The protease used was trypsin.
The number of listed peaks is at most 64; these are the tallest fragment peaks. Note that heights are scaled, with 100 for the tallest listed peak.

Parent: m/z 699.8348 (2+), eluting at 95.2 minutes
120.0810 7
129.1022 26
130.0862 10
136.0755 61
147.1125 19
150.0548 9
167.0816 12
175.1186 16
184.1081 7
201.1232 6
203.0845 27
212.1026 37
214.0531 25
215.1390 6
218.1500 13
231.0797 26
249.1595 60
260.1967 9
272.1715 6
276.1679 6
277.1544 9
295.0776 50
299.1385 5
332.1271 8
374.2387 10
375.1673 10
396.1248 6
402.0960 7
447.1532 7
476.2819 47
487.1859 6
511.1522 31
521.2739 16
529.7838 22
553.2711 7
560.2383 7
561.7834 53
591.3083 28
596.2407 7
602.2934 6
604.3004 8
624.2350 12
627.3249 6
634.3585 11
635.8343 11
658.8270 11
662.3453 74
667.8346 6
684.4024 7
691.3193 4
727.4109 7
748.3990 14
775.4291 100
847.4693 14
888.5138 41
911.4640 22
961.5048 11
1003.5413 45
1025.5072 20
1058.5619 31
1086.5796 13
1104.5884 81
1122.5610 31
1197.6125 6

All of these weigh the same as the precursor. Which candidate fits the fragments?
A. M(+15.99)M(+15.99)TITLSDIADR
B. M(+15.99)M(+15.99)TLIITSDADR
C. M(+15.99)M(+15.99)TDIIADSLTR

Option C.

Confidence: 99%
Identified fragments:
175.1186  y1
276.1679  y2
476.2819  y4
591.3083  y5
662.3453  y6
775.4291  y7
888.5138  y8
1003.5413  y9
1104.5884  y10
295.0776  b2
396.1248  b3
511.1522  b4
624.2350  b5
1086.5796  y10-H2O
231.0797  b2-CH4SO
332.1271  b3-CH4SO
447.1532  b4-CH4SO
560.2383  b5-CH4SO
596.2407  a5
667.8346  p-CH4SO++
691.3193  p-NH3++
201.1232  SL internal
215.1390  LT internal